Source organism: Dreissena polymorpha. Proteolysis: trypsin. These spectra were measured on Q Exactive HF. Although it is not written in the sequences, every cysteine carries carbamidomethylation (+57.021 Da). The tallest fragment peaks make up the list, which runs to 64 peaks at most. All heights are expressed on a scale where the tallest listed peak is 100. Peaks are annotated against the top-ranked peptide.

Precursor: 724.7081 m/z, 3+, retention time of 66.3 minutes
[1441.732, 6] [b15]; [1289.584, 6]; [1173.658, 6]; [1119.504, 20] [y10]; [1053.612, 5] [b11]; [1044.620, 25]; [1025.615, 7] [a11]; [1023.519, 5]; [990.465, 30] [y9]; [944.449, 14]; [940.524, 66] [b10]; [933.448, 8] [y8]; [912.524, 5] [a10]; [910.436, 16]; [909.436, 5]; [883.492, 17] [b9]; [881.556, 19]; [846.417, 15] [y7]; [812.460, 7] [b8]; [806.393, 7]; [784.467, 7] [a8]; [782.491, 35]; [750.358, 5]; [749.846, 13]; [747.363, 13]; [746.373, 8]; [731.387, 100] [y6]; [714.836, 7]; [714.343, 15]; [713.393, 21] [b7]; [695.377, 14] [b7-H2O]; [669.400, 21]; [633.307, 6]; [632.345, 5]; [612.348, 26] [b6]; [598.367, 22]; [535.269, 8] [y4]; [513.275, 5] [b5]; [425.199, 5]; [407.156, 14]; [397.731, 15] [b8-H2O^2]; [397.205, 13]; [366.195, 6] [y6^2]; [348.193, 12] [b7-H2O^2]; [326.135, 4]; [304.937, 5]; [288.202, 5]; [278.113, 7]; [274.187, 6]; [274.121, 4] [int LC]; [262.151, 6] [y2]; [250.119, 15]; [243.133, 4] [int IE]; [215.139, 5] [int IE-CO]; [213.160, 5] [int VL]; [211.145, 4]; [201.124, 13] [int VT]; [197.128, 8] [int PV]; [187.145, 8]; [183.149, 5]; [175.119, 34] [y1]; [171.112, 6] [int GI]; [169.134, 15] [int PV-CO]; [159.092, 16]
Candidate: RGGIEVTVAGLEGSDPVLCSR
Assignment confidence: near certain
Calculated monoisotopic mass: 2171.1005 Da
Matched intensity: 58%
Cleavages seen: 14 of 20
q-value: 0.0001
Protein: DJ-1/PfpI domain-containing protein (DPMN_123634, A0A9D4GQQ4)
Residues: 26-46
Organism: Dreissena polymorpha
Neutral mass: 2171.102 Da
Order not shown by the fragments: R1-E5, P16-V17, L18-C19